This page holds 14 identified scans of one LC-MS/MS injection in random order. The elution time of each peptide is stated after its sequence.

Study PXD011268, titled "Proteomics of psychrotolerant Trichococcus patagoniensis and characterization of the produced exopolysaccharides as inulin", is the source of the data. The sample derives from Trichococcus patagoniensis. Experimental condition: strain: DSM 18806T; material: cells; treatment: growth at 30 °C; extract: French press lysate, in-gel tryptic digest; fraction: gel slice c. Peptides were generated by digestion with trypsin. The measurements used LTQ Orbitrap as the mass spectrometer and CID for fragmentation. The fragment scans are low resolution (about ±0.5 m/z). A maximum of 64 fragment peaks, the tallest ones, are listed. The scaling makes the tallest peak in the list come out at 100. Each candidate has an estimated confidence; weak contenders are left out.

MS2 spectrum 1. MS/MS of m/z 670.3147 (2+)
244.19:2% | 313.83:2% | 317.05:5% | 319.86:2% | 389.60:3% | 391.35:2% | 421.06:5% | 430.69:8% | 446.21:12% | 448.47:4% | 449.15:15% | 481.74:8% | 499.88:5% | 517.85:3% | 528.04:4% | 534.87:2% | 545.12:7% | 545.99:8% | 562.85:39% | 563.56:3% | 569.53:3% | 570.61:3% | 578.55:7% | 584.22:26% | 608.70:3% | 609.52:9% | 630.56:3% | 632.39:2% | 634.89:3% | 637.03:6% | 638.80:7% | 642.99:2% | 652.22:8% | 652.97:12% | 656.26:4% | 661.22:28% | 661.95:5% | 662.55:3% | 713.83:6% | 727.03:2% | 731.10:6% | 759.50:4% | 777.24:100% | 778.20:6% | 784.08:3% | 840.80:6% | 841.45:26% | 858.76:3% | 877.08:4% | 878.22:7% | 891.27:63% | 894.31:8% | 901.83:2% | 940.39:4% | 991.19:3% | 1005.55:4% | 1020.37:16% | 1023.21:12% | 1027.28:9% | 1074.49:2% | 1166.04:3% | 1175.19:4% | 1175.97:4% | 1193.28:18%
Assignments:
y3 317.05
b3 319.86
a4 421.06
y4 446.21
b4 449.15
b5-H2O 545.12
b5-NH3 545.99
b5 562.85
y10++ 584.22
prec-H2O++ 661.22
b7 731.10
y7 777.24
y7 iso1 778.20
y8 891.27
b8 894.31
y9 1020.37
b9 1023.21
b11 1193.28
Peptide: GDFENPAYEGLK (confidence 99%)
Retention time: 26.7 min

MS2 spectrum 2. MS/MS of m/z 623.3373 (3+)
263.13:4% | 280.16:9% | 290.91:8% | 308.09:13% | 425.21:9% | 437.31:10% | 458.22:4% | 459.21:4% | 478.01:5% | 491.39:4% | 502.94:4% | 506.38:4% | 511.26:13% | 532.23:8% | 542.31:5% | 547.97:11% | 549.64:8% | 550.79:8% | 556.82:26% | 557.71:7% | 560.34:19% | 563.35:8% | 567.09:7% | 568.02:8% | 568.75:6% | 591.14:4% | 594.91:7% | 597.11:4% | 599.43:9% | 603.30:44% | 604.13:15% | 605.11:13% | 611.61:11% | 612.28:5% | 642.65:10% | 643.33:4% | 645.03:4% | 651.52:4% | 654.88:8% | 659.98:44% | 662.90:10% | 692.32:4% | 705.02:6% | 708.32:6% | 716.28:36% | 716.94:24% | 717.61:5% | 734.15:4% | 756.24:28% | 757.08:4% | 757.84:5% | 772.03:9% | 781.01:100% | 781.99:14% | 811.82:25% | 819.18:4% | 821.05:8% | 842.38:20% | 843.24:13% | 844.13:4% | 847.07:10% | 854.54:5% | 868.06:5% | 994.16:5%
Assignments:
a2 280.16
b2 308.09
y4 459.21
y9++ 511.26
b4-H2O 532.23
b9-H2O++ 547.97
b9++ 556.82
y5 560.34
y10++ 568.02
y11++ 603.30
b11++ 654.88
y12++ 659.98
y13++ or b6-H2O 716.28
y7 756.24
y7 iso1 757.08
y14-H2O++ 772.03
y14++ 781.01
y15++ 854.54
Peptide: C(cam)FELIALHQPVTGNLR (confidence 99%)
Retention time: 38.7 min

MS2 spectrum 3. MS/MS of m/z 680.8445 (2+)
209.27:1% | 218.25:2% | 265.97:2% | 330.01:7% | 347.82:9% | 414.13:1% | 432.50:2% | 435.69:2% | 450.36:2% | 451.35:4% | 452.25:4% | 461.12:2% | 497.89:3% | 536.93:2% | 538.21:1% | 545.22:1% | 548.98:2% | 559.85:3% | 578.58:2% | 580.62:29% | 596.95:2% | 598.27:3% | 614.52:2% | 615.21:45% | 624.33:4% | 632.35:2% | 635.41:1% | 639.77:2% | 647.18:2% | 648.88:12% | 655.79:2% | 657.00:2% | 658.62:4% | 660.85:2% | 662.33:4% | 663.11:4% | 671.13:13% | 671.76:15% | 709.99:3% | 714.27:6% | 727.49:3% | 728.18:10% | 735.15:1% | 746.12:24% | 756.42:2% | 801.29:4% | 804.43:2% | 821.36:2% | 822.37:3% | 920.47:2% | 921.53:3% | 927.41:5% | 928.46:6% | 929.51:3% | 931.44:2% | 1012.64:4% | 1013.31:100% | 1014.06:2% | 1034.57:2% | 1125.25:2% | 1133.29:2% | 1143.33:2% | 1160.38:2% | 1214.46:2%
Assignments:
b3-H2O 330.01
b3 347.82
y11++ 580.62
y6 615.21
y12++ 624.33
b6 647.18
prec-H2O++ 671.76
y7 714.27
b7-H2O 728.18
b7 746.12
y8 801.29
y10 1013.31
b12 1214.46
Peptide: ISM(ox)PDSVPSNVAK (confidence 99%)
Retention time: 16.4 min

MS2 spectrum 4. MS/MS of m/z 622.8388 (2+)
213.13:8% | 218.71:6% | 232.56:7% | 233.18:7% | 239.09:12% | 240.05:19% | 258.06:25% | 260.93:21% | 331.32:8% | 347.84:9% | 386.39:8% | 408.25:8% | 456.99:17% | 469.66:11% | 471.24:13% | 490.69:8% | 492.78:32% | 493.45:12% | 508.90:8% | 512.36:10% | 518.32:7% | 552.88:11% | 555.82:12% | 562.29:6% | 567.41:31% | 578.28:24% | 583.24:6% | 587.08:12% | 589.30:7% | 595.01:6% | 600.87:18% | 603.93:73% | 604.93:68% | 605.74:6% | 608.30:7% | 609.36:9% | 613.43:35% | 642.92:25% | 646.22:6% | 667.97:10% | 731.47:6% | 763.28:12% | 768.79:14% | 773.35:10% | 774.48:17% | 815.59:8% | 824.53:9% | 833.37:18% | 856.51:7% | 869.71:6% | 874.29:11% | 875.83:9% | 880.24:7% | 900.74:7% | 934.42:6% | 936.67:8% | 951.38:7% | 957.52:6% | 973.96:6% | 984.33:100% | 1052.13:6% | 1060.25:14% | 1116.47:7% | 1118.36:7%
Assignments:
a2 233.18
b2 260.93
y8++ 492.78
y4 518.32
prec-H2O++ 613.43
y5 646.22
b7 856.51
b8 957.52
y8 984.33
Peptide: M(ox)IPQLQETIR (confidence 95%)
Retention time: 27.2 min

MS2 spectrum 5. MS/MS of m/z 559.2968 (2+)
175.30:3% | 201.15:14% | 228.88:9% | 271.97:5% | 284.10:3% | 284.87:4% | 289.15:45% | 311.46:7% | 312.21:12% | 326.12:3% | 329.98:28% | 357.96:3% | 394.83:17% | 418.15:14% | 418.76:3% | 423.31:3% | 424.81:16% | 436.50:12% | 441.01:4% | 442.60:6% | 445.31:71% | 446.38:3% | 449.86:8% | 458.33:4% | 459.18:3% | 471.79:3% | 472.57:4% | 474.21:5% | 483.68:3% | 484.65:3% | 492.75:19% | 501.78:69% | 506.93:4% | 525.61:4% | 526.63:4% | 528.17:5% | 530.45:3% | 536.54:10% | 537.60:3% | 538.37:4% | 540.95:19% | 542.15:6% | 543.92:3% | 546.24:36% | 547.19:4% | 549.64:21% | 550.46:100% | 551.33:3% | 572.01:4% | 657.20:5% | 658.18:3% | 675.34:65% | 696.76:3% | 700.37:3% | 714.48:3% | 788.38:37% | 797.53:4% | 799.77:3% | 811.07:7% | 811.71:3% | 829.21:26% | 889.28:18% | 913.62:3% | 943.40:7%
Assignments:
a2 201.15
b2 228.88
y2 289.15
b3-H2O 312.21
b3 329.98
y6++ 394.83
y3 418.15
y7++ 445.31
y8-H2O++ 492.75
y8++ 501.78
y4-H2O 528.17
y4 546.24
y4 iso1 547.19
prec-H2O++ 550.46
y5-H2O 657.20
y5 675.34
b6 700.37
y6 788.38
b7 829.21
y7 889.28
b8 943.40
Peptide: DLTIEKENR (confidence 99%)
Retention time: 14.7 min

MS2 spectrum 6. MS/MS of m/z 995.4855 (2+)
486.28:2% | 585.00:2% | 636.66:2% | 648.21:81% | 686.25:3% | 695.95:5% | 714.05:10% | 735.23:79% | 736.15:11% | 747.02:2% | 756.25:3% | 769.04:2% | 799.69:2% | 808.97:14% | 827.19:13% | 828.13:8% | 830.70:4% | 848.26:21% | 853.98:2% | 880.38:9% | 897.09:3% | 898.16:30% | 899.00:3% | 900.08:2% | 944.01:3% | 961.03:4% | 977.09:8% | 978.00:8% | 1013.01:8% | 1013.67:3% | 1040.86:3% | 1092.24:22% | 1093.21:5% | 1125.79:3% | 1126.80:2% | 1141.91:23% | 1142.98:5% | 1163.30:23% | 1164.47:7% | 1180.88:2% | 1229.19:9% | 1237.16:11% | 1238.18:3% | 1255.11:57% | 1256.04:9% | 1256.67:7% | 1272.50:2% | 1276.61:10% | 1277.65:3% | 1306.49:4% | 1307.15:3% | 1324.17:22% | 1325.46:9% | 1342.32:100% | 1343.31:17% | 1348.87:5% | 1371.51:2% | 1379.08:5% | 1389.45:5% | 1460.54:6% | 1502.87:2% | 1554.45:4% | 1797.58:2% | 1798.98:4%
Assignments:
y5 648.21
b7 714.05
y6 735.23
y6 iso1 736.15
b8 827.19
b8 iso1 828.13
y7 848.26
b9-H2O 880.38
b9 898.16
b9 iso1 899.00
y8 977.09
y9 1092.24
y9 iso1 1093.21
y10 1163.30
y10 iso1 1164.47
y11 1276.61
y11 iso1 1277.65
b13 1342.32
b13 iso1 1343.31
y12-H2O 1371.51
y12 1389.45
b15 1554.45
b17-H2O 1797.58
Peptide: TAEGEIILADEISPDTC(cam)R (confidence 90%)
Retention time: 36.0 min

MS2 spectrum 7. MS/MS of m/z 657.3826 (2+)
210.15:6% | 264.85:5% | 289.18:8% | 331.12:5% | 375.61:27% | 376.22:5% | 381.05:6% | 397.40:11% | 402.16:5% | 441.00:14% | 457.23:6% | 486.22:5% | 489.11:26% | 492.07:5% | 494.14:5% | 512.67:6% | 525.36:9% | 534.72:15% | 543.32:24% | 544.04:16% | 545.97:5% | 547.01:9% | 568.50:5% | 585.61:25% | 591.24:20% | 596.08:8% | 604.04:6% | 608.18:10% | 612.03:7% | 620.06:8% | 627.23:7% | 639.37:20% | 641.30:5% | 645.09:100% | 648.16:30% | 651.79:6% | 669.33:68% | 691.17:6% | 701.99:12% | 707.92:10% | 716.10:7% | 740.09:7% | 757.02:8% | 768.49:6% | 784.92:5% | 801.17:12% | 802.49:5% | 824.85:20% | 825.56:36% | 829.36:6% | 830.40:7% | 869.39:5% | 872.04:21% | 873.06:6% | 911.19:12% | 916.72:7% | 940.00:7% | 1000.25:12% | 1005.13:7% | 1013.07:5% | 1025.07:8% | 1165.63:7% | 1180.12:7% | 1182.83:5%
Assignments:
y2 289.18
b3 376.22
y3 402.16
b4 489.11
y10++ 543.32
b6-H2O 627.23
b6 645.09
prec-H2O++ 648.16
y6 669.33
y7 768.49
y8 825.56
Peptide: DIFIGVPAVINR (confidence 99%)
Retention time: 42.7 min

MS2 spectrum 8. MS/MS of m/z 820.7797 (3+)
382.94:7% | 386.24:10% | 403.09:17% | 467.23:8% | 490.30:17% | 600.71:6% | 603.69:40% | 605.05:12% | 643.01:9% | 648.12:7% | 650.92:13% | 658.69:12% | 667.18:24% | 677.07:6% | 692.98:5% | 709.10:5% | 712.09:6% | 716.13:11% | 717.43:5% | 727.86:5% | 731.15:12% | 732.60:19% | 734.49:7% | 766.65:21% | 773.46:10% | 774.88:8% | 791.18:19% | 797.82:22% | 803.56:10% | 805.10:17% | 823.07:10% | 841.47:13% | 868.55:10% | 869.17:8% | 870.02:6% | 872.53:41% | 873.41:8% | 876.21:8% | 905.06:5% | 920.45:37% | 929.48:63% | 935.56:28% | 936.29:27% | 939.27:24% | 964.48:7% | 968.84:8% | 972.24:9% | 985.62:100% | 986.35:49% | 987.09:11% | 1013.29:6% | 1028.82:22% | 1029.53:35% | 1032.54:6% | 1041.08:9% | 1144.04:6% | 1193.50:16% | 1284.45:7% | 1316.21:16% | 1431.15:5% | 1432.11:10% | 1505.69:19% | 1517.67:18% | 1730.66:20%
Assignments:
y3-NH3 386.24
y3 403.09
y4 490.30
b6 605.05
b13++ 658.69
y6 or b14++ 716.13
y22+++ or b15++ 766.65
b8 791.18
b17++ 872.53
b18-H2O++ 920.45
b18++ 929.48
b19++ 986.35
y19++ 1013.29
y9 1029.53
b10 1032.54
b22++ 1144.04
Peptide: YAAEGIADLKANVDTLVIISNNR (confidence 99%)
Retention time: 45.8 min

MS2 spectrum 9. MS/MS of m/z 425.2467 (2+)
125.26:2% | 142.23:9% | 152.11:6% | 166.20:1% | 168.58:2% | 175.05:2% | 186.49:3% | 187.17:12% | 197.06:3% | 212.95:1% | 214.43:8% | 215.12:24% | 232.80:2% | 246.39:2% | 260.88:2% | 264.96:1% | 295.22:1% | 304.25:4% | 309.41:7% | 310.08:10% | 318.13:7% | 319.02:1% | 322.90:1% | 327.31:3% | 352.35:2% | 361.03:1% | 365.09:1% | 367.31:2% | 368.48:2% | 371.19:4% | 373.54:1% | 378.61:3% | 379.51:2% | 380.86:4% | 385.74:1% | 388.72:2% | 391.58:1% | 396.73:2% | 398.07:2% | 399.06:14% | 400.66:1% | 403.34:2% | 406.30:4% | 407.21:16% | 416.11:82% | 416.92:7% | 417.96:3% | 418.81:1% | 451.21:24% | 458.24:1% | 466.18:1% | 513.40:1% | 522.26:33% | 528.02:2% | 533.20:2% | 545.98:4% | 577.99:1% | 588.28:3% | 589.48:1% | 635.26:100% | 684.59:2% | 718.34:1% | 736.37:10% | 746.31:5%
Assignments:
a2 187.17
b2-H2O 197.06
b2 215.12
y2 304.25
b3-H2O 310.08
y5++ 318.13
prec-H2O++ 416.11
y3 451.21
y4 522.26
y5 635.26
y6 736.37
Peptide: LTLAFER (confidence 99%)
Retention time: 31.0 min

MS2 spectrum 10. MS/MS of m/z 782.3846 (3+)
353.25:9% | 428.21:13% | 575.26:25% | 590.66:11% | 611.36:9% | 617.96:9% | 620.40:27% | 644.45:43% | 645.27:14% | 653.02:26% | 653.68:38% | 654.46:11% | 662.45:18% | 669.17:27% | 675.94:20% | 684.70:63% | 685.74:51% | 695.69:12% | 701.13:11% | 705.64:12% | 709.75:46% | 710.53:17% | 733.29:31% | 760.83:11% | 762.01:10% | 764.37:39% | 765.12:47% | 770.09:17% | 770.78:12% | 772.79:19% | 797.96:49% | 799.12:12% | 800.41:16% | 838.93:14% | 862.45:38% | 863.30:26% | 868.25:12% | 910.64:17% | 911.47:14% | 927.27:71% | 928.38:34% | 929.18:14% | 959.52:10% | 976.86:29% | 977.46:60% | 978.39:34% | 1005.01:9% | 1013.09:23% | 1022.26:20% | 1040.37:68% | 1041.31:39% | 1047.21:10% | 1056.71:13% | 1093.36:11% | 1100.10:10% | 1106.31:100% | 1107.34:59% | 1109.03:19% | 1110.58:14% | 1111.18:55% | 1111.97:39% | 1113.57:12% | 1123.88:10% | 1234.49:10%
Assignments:
b4 428.21
b5 575.26
b11++ 617.96
y12++ 620.40
b12++ 653.68
y7 669.17
y13++ 684.70
b13++ 709.75
b7 733.29
y8 or y15-H2O++ 797.96
b15++ 838.93
b8 862.45
b8 iso1 863.30
y9 927.27
y9 iso1 928.38
y18++ 959.52
b9 977.46
b9 iso1 978.39
b19++ 1013.09
y10-H2O 1022.26
y10 1040.37
y10 iso1 1041.31
b20++ 1056.71
b21++ 1100.10
b10 1106.31
b10 iso1 1107.34
y11 1111.18
b11 1234.49
Peptide: RTGIFSAEDEKALEEGSGFSSK (confidence 99%)
Retention time: 31.3 min

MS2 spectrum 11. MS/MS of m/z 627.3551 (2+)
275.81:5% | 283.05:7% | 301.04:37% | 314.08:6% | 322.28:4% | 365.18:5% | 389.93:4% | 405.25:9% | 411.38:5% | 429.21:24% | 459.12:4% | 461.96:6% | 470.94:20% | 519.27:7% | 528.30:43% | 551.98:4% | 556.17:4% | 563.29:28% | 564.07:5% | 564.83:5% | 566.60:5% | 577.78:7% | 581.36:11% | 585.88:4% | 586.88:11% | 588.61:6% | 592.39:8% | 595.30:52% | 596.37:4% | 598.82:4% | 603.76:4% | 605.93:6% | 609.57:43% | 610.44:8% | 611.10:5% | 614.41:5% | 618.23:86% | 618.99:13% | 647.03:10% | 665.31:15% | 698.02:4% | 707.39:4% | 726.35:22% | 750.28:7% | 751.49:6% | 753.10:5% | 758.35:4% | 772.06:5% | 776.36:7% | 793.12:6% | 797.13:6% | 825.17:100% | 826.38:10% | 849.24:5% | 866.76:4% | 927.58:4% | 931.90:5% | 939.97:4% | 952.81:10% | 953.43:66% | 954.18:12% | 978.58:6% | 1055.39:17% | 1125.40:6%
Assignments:
y3-H2O 283.05
y3 301.04
b3 314.08
y4 429.21
y8++ 470.94
y5 528.30
y10++ 577.78
prec-H2O++ 618.23
y6 665.31
b6 726.35
y7-NH3 776.36
b7 825.17
b8 953.43
y9 1055.39
Peptide: VVDFQHVKPGK (confidence 99%)
Retention time: 17.2 min

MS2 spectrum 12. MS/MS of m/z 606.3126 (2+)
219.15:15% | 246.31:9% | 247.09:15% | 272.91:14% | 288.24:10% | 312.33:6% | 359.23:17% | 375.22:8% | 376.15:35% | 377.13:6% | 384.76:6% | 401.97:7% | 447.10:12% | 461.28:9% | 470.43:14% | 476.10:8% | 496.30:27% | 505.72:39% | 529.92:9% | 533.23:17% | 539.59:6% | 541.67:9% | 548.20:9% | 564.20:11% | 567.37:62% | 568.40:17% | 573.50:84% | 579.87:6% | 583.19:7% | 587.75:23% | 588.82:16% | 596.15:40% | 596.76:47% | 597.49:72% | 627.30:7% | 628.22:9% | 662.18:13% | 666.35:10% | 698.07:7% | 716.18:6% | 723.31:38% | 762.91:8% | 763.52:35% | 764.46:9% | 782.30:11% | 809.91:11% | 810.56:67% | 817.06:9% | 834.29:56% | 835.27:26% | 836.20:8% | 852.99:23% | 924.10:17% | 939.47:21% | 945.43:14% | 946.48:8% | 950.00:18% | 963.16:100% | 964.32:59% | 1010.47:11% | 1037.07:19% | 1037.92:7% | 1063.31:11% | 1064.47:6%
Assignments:
b3 272.91
y2 288.24
y3 359.23
b4 401.97
a5 or y9-H2O++ 461.28
y9++ 470.43
y4 496.30
y10++ 505.72
y5 567.37
y5 iso1 568.40
prec-H2O++ 597.49
b7-H2O 627.30
b7-NH3 628.22
y6 666.35
b8 716.18
y7 723.31
y8 810.56
y9 939.47
y10 1010.47
Peptide: SNAESGVAHAIR (confidence 99%)
Retention time: 13.9 min

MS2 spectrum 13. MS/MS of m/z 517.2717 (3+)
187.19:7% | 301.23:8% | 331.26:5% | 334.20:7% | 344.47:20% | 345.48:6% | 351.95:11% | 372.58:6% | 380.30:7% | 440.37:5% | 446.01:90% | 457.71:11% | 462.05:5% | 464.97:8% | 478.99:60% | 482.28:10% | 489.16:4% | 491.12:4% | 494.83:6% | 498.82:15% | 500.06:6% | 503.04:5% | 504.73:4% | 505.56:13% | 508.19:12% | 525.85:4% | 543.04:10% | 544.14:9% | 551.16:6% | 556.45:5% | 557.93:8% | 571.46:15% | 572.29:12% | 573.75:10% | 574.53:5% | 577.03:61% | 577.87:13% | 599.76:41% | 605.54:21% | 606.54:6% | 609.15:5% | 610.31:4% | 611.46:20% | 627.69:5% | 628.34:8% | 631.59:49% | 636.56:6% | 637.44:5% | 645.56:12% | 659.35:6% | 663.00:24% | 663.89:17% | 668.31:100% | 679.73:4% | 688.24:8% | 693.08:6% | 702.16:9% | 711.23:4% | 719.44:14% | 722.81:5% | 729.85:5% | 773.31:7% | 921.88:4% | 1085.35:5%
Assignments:
a2 187.19
y3 331.26
b3-H2O 334.20
y6++ 351.95
y7++ 380.30
y11+++ 446.01
y8++ 462.05
y12+++ 478.99
y9++ 543.04
y10++ 599.76
b5 628.34
b11++ 645.56
y11++ 668.31
b12++ or y6 702.16
Peptide: DVHLYYGKNEALK (confidence 99%)
Retention time: 22.1 min

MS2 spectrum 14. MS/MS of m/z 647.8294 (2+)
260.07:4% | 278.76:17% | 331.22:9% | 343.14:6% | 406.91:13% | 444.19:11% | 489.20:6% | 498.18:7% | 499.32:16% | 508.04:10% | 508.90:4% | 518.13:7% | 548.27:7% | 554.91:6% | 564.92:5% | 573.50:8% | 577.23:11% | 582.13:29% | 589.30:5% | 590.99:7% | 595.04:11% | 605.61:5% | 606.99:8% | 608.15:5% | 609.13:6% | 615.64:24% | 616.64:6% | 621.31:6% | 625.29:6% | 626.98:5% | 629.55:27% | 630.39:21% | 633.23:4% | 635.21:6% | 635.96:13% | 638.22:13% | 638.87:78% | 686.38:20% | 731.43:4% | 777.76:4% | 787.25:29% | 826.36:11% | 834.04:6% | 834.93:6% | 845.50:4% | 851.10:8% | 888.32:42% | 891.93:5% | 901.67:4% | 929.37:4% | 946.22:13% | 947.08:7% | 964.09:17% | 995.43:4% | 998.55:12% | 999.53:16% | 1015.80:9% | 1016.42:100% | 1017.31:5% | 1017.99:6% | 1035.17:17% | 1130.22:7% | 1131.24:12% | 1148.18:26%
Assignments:
y2 260.07
b2 278.76
y3 331.22
b3 406.91
y4 444.19
b4 508.04
b4 iso1 508.90
y10++ 582.13
b5-H2O 590.99
b5 609.13
prec-H2O++ 638.87
y6 686.38
y7 787.25
b7-NH3 834.04
b7 851.10
y8 888.32
b8-H2O 946.22
b8 964.09
y9 1016.42
b9 1035.17
b10-H2O 1130.22
b10-NH3 1131.24
b10 1148.18
Peptide: MM(ox)QTTNQIALK (confidence 85%) or M(ox)MQTTNQIALK (confidence 10%)
Retention time: 18.5 min